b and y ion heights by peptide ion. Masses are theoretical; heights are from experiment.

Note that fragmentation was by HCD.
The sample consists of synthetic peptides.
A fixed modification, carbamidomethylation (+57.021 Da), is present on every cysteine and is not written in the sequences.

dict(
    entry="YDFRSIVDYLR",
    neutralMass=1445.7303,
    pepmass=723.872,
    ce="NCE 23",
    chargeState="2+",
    mz=[175.119,279.098,288.203,451.266,566.293,580.275,582.267,584.827,665.362,881.452,996.479,1159.542],
    intensity=[2,1,1,13,1,1,1,100,1,1,6,1],
    annotation=["y(1)","b(2)","y(2)","y(3)","y(4)","b(9)^2","b(4)","y(9)^2","y(5)","b(7)","b(8)","b(9)"]
)

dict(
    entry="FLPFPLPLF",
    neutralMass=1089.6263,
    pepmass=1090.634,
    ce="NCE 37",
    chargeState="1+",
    mz=[166.086,261.160,279.170,358.213,376.223,489.307,505.281,586.360,602.334,733.428,830.481],
    intensity=[3,32,32,45,100,7,2,5,4,2,1],
    annotation=["y(1)","b(2)","y(2)","b(3)","y(3)","y(4)","b(4)","y(5)","b(5)","y(6)","y(7)"]
)

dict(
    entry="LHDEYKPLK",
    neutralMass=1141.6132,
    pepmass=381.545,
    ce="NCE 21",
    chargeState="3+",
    mz=[147.113,179.128,243.176,248.114,251.150,260.197,324.708,357.250,366.177,389.229,393.693,442.219,446.742,485.345,495.220,498.761,515.272,648.408,658.283,777.451,786.378,883.431,892.477],
    intensity=[16,6,1,1,24,4,47,43,9,3,3,9,34,5,28,23,100,4,15,1,2,2,2],
    annotation=["y(1)","y(3)^2","y(4)^2","b(4)^2","b(2)","y(2)","y(5)^2","y(3)","b(3)","y(6)^2","b(6)^2","b(7)^2","y(7)^2","y(4)","b(4)","b(8)^2","y(8)^2","y(5)","b(5)","y(6)","b(6)","b(7)","y(7)"]
)

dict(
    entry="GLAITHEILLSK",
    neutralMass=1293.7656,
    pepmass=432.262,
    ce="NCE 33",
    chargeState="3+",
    mz=[147.113,171.113,234.145,242.150,347.229,420.253,460.313,470.777,527.319,562.837,573.397,702.440,839.499,940.546],
    intensity=[82,76,98,20,30,84,27,100,23,65,24,58,36,36],
    annotation=["y(1)","b(2)","y(2)","b(3)","y(3)","y(7)^2","y(4)","y(8)^2","y(9)^2","y(10)^2","y(5)","y(6)","y(7)","y(8)"]
)

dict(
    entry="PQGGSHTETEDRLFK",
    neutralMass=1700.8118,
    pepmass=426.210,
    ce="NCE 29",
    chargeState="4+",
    mz=[147.113,226.119,282.187,282.630,333.154,339.700,432.525,454.745,454.893,470.220,492.907,519.243,569.791,678.393,807.436,908.484],
    intensity=[59,45,30,26,14,65,22,24,11,25,100,46,61,14,14,19],
    annotation=["y(1)","b(2)","y(4)^2","b(6)^2","b(7)^2","y(5)^2","b(12)^3","y(7)^2","y(11)^3","b(13)^3","y(13)^3","b(14)^3","y(9)^2","y(5)","y(6)","y(7)"]
)

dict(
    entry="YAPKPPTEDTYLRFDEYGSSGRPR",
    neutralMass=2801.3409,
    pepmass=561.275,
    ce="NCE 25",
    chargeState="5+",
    mz=[235.108,327.684,440.225,476.232,504.746,513.927,568.281,601.964,635.794,640.306,683.320,716.380,717.003,749.354,781.705,824.403],
    intensity=[44,1,3,1,3,3,5,6,1,12,6,2,3,12,100,1],
    annotation=["b(2)","b(6)^2","y(8)^2","y(12)^3","y(9)^2","y(13)^3","y(14)^3","y(15)^3","y(11)^2","y(16)^3","y(17)^3","y(7)","y(18)^3","y(19)^3","y(20)^3","y(21)^3"]
)

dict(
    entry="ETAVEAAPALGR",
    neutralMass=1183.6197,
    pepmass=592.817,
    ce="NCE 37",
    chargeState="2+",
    mz=[175.119,231.098,232.140,292.679,302.135,328.198,345.224,401.203,416.262,513.314,530.246,584.352,601.283,655.389,784.431,883.500,954.537,1055.584],
    intensity=[12,11,7,1,23,6,4,4,4,75,1,42,1,80,100,30,19,1],
    annotation=["y(1)","b(2)","y(2)","y(6)^2","b(3)","y(7)^2","y(3)","b(4)","y(4)","y(5)","b(5)","y(6)","b(6)","y(7)","y(8)","y(9)","y(10)","y(11)"]
)

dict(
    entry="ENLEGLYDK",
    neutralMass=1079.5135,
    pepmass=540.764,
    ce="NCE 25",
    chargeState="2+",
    mz=[147.113,244.093,262.140,269.647,357.177,362.679,419.221,425.203,476.243,486.219,538.287,543.241,595.309,656.325,724.351,837.435,951.478],
    intensity=[9,27,22,1,7,1,14,39,2,2,8,1,100,1,48,24,2],
    annotation=["y(1)","b(2)","y(2)","y(4)^2","b(3)","y(6)^2","y(7)^2","y(3)","y(8)^2","b(4)","y(4)","b(5)","y(5)","b(6)","y(6)","y(7)","y(8)"]
)

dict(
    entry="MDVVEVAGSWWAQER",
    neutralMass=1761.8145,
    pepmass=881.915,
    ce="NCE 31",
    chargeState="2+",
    mz=[175.119,247.075,304.162,346.143,432.220,445.212,503.257,574.254,595.291,673.323,689.337,744.360,875.416,962.448,1019.469,1090.506,1189.575,1318.617,1417.686,1516.754],
    intensity=[21,63,6,77,12,12,18,23,2,6,20,5,18,21,90,100,45,50,14,2],
    annotation=["y(1)","b(2)","y(2)","b(3)","y(3)","b(4)","y(4)","b(5)","y(10)^2","b(6)","y(5)","b(7)","y(6)","y(7)","y(8)","y(9)","y(10)","y(11)","y(12)","y(13)"]
)